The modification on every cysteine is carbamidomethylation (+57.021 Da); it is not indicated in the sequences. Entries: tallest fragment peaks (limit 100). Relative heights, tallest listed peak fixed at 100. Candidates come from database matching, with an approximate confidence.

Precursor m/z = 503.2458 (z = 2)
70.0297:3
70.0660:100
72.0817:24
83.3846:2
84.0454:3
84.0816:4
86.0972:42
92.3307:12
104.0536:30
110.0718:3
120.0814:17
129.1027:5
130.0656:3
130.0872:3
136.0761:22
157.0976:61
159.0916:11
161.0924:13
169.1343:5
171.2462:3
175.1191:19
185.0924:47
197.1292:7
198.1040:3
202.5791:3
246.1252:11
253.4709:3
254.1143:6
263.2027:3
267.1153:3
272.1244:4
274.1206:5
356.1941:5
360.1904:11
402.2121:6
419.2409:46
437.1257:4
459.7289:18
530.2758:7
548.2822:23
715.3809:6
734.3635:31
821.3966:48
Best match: SPSWEPFR 99%
Modifications: none
Molecular formula: C47H64N12O13
Calculated monoisotopic mass: 1004.4716 Da
Error: +5.4 ppm
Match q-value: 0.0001
Protein match: Heat shock protein beta-1 (Hspb1, P14602)
Location: 13-20
Order taken from the database: P6-F7
Peaks accounted for:
| m/z | ion |
|---|---|
| 70.0660 | immonium P |
| 157.0976 | a2 |
| 821.3966 | y6 |
| 185.0924 | b2 |
| 419.2409 | y3 |
| 734.3635 | y5 |
| 548.2822 | y4 |
| 175.1191 | y1 |
| 459.7289 | y7++ |
| 120.0814 | immonium F |
| 159.0916 | immonium W |
| 246.1252 | int SW-CO |
| 530.2758 | y4-H2O |
| 254.1143 | b3-H2O |
| 402.2121 | y3-NH3 |
| 274.1206 | int SW |
| 272.1244 | b3 |
| 84.0454 | immonium E-H2O |

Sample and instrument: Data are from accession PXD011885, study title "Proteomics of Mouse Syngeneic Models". The sample was obtained from Mus musculus. Protease used: trypsin. Run on Q Exactive, fragmented with HCD.